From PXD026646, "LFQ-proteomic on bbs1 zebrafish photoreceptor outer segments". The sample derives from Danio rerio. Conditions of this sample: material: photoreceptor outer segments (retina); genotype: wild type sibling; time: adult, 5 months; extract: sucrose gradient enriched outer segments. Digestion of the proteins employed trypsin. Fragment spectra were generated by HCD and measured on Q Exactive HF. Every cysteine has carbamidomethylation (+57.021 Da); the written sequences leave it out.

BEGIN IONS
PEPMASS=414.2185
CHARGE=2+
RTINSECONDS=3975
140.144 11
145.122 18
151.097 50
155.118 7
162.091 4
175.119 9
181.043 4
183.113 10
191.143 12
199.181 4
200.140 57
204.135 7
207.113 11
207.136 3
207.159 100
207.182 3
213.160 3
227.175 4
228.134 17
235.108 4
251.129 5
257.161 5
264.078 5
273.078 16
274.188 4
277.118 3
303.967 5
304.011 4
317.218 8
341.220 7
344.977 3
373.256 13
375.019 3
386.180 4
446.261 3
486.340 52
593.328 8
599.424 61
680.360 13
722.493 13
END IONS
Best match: FSFELGK
Estimated probability: 0.90
Formula: C40H58N8O11
Monoisotopic mass: 826.4225 Da
Error: -0.1 ppm
Share of listed intensity explained: 9%
Backbone bonds with an ion: 5 of 6
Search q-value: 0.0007
Protein: peptidylprolyl isomerase (fkbp4, F8W2D1)
Location: 72-78
Taxon: Danio rerio
Residues the ladder does not order: G6-K7
Peaks accounted for: y2 at 204.14; a2 at 207.11; b2 at 235.11; y3 at 317.22; y4 at 446.26; y5 at 593.33; y6 at 680.36